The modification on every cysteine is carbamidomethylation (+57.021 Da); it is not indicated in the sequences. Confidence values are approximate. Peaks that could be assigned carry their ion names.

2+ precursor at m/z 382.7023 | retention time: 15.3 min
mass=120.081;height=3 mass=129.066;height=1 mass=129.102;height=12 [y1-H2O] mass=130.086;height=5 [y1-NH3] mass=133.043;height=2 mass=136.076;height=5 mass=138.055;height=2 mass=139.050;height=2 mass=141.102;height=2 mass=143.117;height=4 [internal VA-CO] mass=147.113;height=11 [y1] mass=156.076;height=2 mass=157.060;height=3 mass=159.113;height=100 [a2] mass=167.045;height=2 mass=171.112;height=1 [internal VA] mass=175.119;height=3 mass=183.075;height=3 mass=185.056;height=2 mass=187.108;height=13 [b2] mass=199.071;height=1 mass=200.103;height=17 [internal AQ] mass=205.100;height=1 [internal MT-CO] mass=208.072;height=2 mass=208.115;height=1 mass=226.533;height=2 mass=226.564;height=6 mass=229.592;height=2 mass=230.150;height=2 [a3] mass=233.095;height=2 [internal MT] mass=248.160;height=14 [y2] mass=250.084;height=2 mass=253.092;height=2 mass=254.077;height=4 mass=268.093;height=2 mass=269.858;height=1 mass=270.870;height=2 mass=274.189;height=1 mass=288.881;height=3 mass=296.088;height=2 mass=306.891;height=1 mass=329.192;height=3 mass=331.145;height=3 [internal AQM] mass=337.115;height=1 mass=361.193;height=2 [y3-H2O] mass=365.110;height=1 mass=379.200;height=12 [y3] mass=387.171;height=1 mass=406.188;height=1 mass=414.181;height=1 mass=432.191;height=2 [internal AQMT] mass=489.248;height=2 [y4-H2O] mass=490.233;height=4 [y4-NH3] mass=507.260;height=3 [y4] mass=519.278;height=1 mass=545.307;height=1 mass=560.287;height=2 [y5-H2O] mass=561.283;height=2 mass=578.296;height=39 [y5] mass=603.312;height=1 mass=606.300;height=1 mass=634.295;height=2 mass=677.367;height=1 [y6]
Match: SVAQMTK, very high, 99%
Modified residues: none; Molecular formula: C31H57N9O11S; Precursor error: +0.3 ppm; Bonds covered: 6 of 6; Organism: Fervidobacterium changbaicum; Measured neutral mass: 763.390 Da; Peptide ends: one end was not made by the enzyme; Residues the ladder does not order: none

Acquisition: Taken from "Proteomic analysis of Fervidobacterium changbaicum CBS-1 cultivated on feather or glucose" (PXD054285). Sample: Fervidobacterium changbaicum. Comparative shotgun proteomics of the thermophilic bacterium Fervidobacterium changbaicum CBS-1 grown anaerobically on chicken feather or glucose as sole carbon source. Cellular proteome and exoproteome were analysed to find enzymes involved in feather keratin degradation. Conditions of this sample: strain: CBS-1; genome: CP026721. Digestion: trypsin. MS used: Orbitrap Exploris 480.